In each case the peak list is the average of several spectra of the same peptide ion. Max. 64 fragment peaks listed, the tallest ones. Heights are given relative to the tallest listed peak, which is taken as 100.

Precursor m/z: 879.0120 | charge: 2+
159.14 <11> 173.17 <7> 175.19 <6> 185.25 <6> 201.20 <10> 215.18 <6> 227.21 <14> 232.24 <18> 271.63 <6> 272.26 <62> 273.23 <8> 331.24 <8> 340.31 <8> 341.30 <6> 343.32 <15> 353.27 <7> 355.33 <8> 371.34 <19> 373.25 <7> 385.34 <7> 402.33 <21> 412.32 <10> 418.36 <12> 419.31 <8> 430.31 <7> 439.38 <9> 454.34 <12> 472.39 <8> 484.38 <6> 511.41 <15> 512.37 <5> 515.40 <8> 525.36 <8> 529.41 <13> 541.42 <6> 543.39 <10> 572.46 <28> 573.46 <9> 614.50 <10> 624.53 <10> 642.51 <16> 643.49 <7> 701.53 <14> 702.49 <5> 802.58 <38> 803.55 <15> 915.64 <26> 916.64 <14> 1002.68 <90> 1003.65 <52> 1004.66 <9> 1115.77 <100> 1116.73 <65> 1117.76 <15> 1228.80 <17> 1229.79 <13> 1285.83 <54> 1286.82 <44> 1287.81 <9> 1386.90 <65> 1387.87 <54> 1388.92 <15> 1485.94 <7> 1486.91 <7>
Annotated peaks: b2 (159.14), y1 (175.19), y2-NH3 (215.18), y2 (232.24), b3 (272.26), y3 (331.24), a4 (343.32), b4-H2O (353.27), b4 (371.34), y4-NH3 (385.34), y4 (402.33), b5-H2O (454.34), b5 (472.39), b6-H2O (511.41), y5 (515.40), b6 (529.41), y6 (572.46), y6 iso1 (573.46), a7 (614.50), b7-H2O (624.53), b7 (642.51), y7 (701.53), y7 iso1 (702.49), y8 (802.58), y8 iso1 (803.55), y9 (915.64), y9 iso1 (916.64), y10 (1002.68), y10 iso1 (1003.65), y11 (1115.77), y11 iso1 (1116.73), y12 (1228.80), y12 iso1 (1229.79), y13 (1285.83), y13 iso1 (1286.82), y14 (1386.90), y14 iso1 (1387.87), y15 (1485.94), y15 iso1 (1486.91)
Call: TGLVTGIISLTEGIAVGR (confident)
Mods: none
Monoisotopic mass: 1756.0094 Da
Share of listed intensity explained: 82%
Cleavages seen: 16 of 17
Residues the ladder does not order: T1-G2

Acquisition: Sample origin: Zea mays. For these spectra the fragmentation method was HCD. MS2 resolution: low (0.5 m/z tolerance).